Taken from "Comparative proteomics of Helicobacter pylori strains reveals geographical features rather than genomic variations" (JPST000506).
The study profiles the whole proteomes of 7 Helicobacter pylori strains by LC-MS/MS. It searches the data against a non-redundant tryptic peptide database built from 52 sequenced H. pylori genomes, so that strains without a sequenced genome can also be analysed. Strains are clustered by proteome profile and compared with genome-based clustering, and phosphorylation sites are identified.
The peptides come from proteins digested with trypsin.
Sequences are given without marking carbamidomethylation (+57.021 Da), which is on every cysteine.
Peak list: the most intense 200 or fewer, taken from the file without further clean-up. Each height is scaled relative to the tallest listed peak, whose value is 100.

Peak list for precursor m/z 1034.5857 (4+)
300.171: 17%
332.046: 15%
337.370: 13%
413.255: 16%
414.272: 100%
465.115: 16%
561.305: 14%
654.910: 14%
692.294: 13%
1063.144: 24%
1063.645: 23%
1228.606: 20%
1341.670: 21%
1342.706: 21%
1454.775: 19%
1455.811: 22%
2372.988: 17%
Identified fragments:
m/z 414.27: y4
m/z 1063.14: y19^2+
m/z 1228.61: b11
m/z 1341.67: b12
m/z 1454.78: b13
m/z 300.17: internal-IW
m/z 413.26: internal-IIW
m/z 1063.65: y19^2+ 13C
Plausible peptides:
- VLGITEGDWWAIIWLAWGVLWLTAFIENILKIPLGK, probability 0.60
Precursor neutral mass: 4134.314 Da